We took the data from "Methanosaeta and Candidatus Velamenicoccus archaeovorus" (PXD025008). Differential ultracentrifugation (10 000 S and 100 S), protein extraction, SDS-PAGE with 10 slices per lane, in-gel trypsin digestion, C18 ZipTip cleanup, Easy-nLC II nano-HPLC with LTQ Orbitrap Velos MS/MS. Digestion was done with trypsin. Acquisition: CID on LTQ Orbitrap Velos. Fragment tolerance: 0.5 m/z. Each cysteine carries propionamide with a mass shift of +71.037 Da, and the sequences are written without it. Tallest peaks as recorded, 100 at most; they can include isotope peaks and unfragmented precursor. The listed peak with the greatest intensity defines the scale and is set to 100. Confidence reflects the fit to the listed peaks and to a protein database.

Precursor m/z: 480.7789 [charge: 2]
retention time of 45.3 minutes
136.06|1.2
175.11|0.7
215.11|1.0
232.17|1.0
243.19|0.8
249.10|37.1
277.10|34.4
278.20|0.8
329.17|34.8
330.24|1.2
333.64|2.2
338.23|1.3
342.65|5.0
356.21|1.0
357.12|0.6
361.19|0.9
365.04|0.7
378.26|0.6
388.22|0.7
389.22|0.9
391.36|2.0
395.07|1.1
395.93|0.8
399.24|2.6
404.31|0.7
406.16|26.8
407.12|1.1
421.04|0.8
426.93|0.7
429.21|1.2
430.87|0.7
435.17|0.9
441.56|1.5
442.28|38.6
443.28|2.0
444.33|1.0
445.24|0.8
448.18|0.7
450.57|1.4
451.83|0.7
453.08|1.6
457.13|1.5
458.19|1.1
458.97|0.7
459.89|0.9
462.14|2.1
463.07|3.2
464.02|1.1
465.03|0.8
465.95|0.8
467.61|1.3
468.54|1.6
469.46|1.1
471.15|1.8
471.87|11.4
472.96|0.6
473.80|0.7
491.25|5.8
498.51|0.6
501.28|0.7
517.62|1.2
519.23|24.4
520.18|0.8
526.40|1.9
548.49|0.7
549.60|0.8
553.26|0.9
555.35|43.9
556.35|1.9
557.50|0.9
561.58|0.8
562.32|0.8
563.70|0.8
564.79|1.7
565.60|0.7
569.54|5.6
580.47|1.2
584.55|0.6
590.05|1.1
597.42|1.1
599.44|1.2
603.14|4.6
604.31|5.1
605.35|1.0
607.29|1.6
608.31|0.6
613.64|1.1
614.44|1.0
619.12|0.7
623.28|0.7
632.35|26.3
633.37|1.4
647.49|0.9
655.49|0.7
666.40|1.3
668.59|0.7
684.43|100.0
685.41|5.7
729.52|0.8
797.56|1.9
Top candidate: YLEIIPGR
Confidence: 99%
Mods: none | Chemical formula: C45H73N11O12 | Error: -0.8 ppm | Share of listed intensity explained: 82% | Order not shown by the fragments: P6-R8
Peak labels: y3 = 329.17, y4 = 442.28, y5 = 555.35, y6 = 684.43, y6^2 = 342.65, y7^2 = 399.24, b2 = 277.10, b3 = 406.16, b4 = 519.23, b5 = 632.35, y6-H2O^2 = 333.64, a2 = 249.10, a4 = 491.25, a5 = 604.31, precursor-H2O^2 = 471.87, b3+i = 407.12, y4+i = 443.28, b4+i = 520.18, y5+i = 556.35, b5+i = 633.37, y6+i = 685.41